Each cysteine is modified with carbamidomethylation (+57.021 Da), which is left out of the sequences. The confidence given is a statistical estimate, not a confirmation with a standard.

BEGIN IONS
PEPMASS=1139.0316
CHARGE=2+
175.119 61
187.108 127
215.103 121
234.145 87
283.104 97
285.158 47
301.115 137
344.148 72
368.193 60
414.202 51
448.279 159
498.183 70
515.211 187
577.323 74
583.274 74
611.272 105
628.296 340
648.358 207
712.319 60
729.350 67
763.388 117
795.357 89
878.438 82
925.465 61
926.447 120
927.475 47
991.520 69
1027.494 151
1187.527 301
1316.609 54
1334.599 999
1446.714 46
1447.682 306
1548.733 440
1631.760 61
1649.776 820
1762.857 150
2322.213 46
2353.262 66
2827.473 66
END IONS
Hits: {"DVEGNITTIFCTYDAETLSK": 0.99}
Modifications: only the fixed ones; Elemental formula: C98H153N23O37S; Monoisotopic mass: 2276.0518 Da; Intensity explained: 88%; Backbone bonds with an ion: 15 of 19
Fragment assignments: [(234.145, "y2"), (448.279, "y4"), (577.323, "y5"), (648.358, "y6"), (763.388, "y7"), (926.447, "y8"), (1027.494, "y9"), (1187.527, "y10"), (1334.599, "y11"), (1447.682, "y12"), (1548.733, "y13"), (1649.776, "y14"), (1762.857, "y15"), (215.103, "b2"), (344.148, "b3"), (515.211, "b5"), (628.296, "b6"), (729.350, "b7"), (1631.760, "y14-H2O"), (498.183, "b5-NH3"), (611.272, "b6-NH3"), (712.319, "b7-NH3"), (925.465, "b9-H2O"), (187.108, "a2"), (283.104, "int(EGN-H2O)"), (285.158, "int(GNI)"), (301.115, "int(EGN)"), (414.202, "int(EGNI)")]

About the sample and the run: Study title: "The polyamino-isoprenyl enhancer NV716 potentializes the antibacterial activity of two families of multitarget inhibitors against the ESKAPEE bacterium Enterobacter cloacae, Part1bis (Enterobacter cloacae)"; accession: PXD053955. The biological material was derived from Enterobacter cloacae. Sample details: strain: ATCC 23355; material: cell lysate; extract: streptavidin enrichment of click-labelled proteins. Proteolysis was carried out with trypsin. Instrument for these spectra: Q Exactive Plus. Charge deconvolution was applied to those fragments whose charge was readable.